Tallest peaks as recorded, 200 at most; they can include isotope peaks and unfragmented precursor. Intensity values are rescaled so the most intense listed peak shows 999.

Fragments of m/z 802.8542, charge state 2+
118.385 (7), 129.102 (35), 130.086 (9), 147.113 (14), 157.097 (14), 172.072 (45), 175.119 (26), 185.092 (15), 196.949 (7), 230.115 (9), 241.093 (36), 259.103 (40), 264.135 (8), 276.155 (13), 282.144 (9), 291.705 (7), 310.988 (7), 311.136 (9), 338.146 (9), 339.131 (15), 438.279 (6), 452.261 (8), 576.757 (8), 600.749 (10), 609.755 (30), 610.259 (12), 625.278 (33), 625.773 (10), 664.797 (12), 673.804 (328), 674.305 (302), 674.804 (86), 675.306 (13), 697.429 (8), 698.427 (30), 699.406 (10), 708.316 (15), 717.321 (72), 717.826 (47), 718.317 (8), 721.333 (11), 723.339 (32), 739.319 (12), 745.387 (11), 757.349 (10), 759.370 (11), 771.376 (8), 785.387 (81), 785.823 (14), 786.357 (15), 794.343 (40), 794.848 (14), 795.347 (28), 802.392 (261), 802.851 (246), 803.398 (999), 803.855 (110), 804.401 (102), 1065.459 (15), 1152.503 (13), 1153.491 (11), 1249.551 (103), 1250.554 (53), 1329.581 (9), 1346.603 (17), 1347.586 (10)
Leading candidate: GNSPPSSGEAC[Carbamidomethyl]REEK (confidence 99%)
Formula: C62H101N21O27S; Mass error: +2.6 ppm; Cleavages seen: 9 of 14; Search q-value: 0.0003; Protein: N-alpha-acetyltransferase 10 (NAA10, P41227); Position in protein: 184-198; Measured neutral mass: 1603.694 Da
Peak labels: 129.102 [y1-H2O], 130.086 [y1-NH3], 147.113 [y1], 157.097 [int(SP-CO)], 172.072 [b2], 185.092 [int(SP)], 241.093 [b3-H2O], 259.103 [b3], 264.135 [int(SPP-H2O)], 276.155 [y2], 282.144 [int(SPP)], 338.146 [b4-H2O], 339.131 [b4-NH3], 576.757 [y10 2+], 600.749 [b12 2+], 625.278 [y11 2+], 664.797 [y12-H2O 2+], 673.804 [y12 2+], 674.305 [y12 2+ isotope], 674.804 [y12 2+ 2nd isotope], 675.306 [y12 2+ 3rd isotope], 708.316 [y13-H2O 2+], 717.321 [y13 2+], 717.826 [y13 2+ isotope], 721.333 [y5], 794.343 [p-NH3 2+], 794.848 [p-NH3 2+ isotope], 802.851 [p 2+], 1065.459 [y9], 1152.503 [y10], 1249.551 [y11], 1250.554 [y11 isotope], 1329.581 [y12-NH3], 1346.603 [y12]

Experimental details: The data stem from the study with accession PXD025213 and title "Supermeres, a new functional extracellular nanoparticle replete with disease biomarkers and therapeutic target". Sample origin: Homo sapiens. Cleavage enzyme: trypsin. Note that the data were acquired on Q Exactive Plus with HCD fragmentation.